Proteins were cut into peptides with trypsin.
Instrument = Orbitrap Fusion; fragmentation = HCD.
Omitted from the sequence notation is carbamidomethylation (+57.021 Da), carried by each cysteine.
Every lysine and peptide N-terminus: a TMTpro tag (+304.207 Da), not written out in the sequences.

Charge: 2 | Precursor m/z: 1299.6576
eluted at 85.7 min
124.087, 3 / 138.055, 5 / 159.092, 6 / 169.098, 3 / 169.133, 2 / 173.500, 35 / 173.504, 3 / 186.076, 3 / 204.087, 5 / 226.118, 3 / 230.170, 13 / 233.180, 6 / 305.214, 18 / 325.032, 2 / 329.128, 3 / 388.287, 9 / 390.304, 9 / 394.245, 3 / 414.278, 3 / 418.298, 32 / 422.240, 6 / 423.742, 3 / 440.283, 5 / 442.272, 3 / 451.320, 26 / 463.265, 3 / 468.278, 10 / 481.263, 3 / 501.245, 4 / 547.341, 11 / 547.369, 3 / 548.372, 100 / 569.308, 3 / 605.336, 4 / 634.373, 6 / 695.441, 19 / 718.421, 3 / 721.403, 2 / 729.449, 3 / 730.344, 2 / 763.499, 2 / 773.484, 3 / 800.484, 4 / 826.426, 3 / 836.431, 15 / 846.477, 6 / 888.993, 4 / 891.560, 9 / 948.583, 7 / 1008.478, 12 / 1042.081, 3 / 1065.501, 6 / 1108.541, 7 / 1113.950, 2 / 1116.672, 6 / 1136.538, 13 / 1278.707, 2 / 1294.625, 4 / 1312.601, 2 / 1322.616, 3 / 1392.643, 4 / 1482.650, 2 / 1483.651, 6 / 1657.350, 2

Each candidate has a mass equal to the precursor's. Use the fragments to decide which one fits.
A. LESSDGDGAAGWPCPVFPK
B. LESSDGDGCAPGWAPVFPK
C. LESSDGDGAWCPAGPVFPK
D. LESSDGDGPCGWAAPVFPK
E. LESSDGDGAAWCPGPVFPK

C, that is, LESSDGDGAWCPAGPVFPK. b and y ions matched in the spectrum: 12 for A, 11 for B, 16 for C, 11 for D and 13 for E.

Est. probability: 0.99
Ions assigned: 159.092 (immonium W), 169.098 (int PA), 226.118 (int PAG), 305.214 (intact tag), 329.128 (int CPA), 390.304 (a1), 418.298 (b1), 422.240 (int PAGPV), 451.320 (y1), 547.341 (b2), 548.372 (y2), 569.308 (int PAGPVF), 634.373 (b3), 695.441 (y3), 721.403 (b4), 836.431 (b5), 891.560 (y5), 948.583 (y6), 1008.478 (b7), 1065.501 (b8), 1108.541 (a9), 1116.672 (y8), 1136.538 (b9), 1294.625 (a10), 1322.616 (b10), 1482.650 (b11)